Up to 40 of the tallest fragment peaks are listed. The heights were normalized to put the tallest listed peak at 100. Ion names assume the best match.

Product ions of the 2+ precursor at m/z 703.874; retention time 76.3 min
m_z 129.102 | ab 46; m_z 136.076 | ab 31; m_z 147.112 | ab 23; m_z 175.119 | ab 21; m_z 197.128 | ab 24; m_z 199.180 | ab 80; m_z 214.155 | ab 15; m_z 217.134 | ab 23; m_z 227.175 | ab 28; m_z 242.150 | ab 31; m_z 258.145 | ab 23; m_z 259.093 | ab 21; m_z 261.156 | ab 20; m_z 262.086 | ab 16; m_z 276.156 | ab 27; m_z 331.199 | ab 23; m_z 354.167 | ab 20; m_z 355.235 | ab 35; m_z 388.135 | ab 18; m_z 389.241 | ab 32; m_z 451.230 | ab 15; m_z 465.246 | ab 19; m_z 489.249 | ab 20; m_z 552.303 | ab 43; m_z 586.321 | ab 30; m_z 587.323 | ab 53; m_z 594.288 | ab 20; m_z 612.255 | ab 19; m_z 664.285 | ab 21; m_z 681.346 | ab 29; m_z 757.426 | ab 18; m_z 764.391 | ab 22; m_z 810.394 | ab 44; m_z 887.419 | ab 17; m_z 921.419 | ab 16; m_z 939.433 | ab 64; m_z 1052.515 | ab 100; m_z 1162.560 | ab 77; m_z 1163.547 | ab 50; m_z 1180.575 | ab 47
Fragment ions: y(1)-H2O at 129.102; imm(Y) at 136.076; y(1) at 147.112; a(2) at 199.180; int(LQ-CO) at 214.155; b(2) at 227.175; int(LQ) at 242.150; y(2)-H2O at 258.145; int(EE) at 259.093; y(2) at 276.156; b(3) at 355.235; int(EEE) at 388.135; y(3) at 389.241; y(4) at 552.303; y(5) at 681.346; y(6) at 810.394; y(7)-H2O at 921.419; y(7) at 939.433; y(8) at 1052.515; y(9)-H2O at 1162.560; y(9)-NH3 at 1163.547; y(9) at 1180.575
Possible identities:
1. ILQLEEEYIEK, probability 0.99
Chemical formula: C64H103N13O22
Theoretical neutral mass: 1405.7341 Da
Explained intensity: 69%
Cleavages seen: 9 of 10
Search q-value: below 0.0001
From protein: T-complex protein 1 subunit gamma (g.27907, A0A1B6F2A8)
Neutral mass: 1405.733 Da
Residues whose order the peaks leave open: none

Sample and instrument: The digesting enzyme was trypsin. Instrument of acquisition: Orbitrap Fusion Lumos.